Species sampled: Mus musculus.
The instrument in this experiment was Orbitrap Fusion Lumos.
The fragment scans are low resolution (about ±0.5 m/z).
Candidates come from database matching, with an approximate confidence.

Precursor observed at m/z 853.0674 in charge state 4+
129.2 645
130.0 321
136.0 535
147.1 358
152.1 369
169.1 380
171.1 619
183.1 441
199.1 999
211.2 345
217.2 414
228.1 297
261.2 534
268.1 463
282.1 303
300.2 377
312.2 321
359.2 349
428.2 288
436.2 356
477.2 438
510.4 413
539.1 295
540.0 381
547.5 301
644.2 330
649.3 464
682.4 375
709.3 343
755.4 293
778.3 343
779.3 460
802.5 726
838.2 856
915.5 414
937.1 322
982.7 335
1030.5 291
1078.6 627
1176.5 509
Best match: not identified